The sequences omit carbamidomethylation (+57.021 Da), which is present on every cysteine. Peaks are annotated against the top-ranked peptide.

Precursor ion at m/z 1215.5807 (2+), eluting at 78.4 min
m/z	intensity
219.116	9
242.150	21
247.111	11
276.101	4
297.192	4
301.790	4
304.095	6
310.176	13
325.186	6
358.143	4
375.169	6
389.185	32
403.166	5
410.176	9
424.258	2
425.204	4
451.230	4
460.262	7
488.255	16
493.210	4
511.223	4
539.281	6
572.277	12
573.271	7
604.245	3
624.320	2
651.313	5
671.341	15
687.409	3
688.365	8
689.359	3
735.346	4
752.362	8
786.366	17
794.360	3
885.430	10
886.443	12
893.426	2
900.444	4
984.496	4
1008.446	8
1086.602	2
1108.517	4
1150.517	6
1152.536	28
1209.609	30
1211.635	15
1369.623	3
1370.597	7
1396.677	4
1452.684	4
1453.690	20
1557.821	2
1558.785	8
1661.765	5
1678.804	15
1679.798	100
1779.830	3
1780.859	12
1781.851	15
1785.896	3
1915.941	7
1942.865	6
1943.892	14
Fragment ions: 310.18 y2+ +YK; 425.20 y3+ +D; 572.28 y4+ +F; 671.34 y5+ +V; 786.37 y6+ +D; 885.43 y7+ +V; 984.50 y8+ +V; 1209.61 y10+ +PQ; 1452.68 y13+ +GGE; 1678.80 y15+ +PE; 1779.83 y16+ +T; 242.15 b2+ +LQ; 389.19 b3+ +M(ox); 488.26 b4+ +V; 651.31 b5+ +Y; 752.36 b6+ +T; 1661.77 y15-NH3+; 1150.52 y20-NH3++; 325.19 b3-CH4SO+; 688.37 b6-CH4SO+; 735.35 b6-NH3+; 460.26 a4+; 375.17 QM(ox)V internal; 410.18 M(ox)VY internal; 511.22 M(ox)VYT internal; 539.28 PQVVD internal
Top candidate: LQM(ox)VYTPEGGEPQVVDVFDYK - secure
Formula: C110H164N24O36S; Protein: Isocitrate dehydrogenase [NADP] (SMACR_06282, A0A8S8ZWI8); Residues whose order the peaks leave open: L1-Q2, P7-E8, G9-E11, P12-Q13, Y20-K21

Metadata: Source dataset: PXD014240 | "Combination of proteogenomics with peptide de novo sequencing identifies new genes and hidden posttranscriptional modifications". The specimen is from Sordaria macrospora. Recorded for this sample: strain: R19027 (wild type); genotype: wild type; genome: PRJNA391581; material: mycelium; time: 7 days; medium: BMM liquid medium; method: trypsin digestion, pH 8. The enzyme used for digestion was trypsin.